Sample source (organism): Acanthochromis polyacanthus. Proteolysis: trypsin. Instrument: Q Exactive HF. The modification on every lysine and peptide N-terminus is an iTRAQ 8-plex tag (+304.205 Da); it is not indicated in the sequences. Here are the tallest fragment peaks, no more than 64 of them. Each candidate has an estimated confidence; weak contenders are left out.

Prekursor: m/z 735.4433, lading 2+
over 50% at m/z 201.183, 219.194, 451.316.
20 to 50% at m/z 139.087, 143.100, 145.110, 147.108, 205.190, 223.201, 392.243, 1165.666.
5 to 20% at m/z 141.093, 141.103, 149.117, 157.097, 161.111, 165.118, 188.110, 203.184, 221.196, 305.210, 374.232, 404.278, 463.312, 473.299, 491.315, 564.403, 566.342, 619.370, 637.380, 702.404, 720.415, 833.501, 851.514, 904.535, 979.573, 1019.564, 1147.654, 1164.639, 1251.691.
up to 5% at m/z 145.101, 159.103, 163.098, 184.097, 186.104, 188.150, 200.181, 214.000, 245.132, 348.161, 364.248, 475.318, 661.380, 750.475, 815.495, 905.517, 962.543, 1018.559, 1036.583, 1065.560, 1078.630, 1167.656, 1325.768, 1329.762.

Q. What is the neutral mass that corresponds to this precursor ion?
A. Computed: 1468.872 Da. Method: (m/z − 1.00728) × 2.

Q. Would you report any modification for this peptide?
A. No, none to report.

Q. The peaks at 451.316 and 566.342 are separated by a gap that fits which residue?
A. Here the gap is 115.026, a match for aspartate (D) with its residue mass of 115.027.

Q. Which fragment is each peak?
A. y1 451.32, y2 566.34, y3 637.38, y4 750.48, y5 851.51, y6 979.57, y7 1078.63, b1 392.24, b2 491.32, b3 619.37, b4 720.42, b5 833.50, b6 904.54, b7 1019.56, y6-NH3 962.54, b2-H2O 473.30, b4-H2O 702.40, b5-H2O 815.50, a1 364.25, a2 463.31, cleaved tag 305.21

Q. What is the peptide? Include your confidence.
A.
1) SVQTLADK - 0.99

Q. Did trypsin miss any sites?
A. None were missed.

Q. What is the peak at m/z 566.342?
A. At m/z 566.342: y2, corresponding to the last 2 residues (DK), charge 1+.